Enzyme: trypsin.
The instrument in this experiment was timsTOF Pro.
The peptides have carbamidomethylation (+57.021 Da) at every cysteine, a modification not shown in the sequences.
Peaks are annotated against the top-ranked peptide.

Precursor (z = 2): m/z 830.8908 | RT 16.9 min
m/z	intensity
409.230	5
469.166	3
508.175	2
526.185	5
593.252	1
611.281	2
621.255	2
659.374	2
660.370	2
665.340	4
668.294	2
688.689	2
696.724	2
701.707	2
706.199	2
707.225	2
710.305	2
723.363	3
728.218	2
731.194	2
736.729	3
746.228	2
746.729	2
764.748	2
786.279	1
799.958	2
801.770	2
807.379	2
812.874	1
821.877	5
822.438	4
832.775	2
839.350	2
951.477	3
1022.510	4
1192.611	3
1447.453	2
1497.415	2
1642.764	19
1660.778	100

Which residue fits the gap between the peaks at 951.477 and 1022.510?
Observed 71.033, residue mass 71.037, matched to alanine (A).

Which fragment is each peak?
y3 = 409.230, y5 = 659.374, y6 = 822.438, y7 = 951.477, y8 = 1022.510, y10 = 1192.611, y11^2 = 665.340, b4 = 469.166, b5 = 526.185, b7 = 710.305, b8 = 839.350, b5-H2O = 508.175, b6-H2O = 621.255, prec-H2O^2 = 821.877, prec = 1660.778

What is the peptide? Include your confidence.
1. ESDHGIAEYHIHPR - 99%

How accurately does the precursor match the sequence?
Computed m/z 830.8950, giving -5.0 ppm error.

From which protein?
Coagulation factor IX (f9b, A0A8C1JWZ6, Cyprinus carpio), residues 324 to 337.

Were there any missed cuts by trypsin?
Missed sites: 0.

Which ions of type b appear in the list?
b4, b5, b7 and b8.